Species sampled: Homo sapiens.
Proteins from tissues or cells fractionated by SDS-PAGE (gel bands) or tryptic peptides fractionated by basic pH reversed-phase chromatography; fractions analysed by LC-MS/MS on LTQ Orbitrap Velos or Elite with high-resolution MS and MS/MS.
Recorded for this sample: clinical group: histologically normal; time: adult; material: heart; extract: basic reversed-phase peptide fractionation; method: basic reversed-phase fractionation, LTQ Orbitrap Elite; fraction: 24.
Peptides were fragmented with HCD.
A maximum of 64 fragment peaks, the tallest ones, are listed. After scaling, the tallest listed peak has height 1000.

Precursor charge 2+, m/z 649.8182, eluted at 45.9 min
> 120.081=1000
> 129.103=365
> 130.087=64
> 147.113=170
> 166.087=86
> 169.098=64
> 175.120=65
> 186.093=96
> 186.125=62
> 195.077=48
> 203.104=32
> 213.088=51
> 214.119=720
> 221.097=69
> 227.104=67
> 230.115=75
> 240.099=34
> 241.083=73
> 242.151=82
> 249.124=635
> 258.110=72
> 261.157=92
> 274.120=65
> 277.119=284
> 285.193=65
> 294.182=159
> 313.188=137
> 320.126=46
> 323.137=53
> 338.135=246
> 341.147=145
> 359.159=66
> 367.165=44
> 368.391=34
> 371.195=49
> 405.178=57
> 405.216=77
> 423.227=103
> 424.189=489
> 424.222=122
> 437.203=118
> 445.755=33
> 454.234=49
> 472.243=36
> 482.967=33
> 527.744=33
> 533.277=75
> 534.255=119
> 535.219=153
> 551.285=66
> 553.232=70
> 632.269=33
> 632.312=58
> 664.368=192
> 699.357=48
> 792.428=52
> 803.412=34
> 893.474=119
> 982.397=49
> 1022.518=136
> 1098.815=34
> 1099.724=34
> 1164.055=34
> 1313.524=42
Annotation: 147.113 -> y1 | 294.182 -> y2 | 423.227 -> y3 | 551.285 -> y4 | 664.368 -> y5 | 792.428 -> y6 | 893.474 -> y7 | 1022.518 -> y8 | 277.119 -> b2 | 129.103 -> y1-H2O | 130.087 -> y1-NH3 | 405.216 -> y3-H2O | 533.277 -> y4-H2O | 534.255 -> y4-NH3 | 249.124 -> a2 | 230.115 -> internal TQ | 240.099 -> internal QE-H2O | 242.151 -> internal QI | 258.110 -> internal QE | 341.147 -> internal Q[+0.9840]TQ-H2O | 359.159 -> internal Q[+0.9840]TQ | 371.195 -> internal IQE | 405.178 -> internal QEF | 472.243 -> internal Q[+0.9840]TQI | 120.081 -> F immonium
Putative peptide: FEQ[+0.9840]TQIQEFK
Assignment confidence: 95%
Other contenders: none
Mods: deamidation on Q3
Calculated mass: 1297.6190 Da
Precursor error: +2.2 ppm
Matched intensity: 53%
Bonds covered: 8 of 9
Neutral mass: 1297.622 Da
Residues the ladder does not order: F1-E2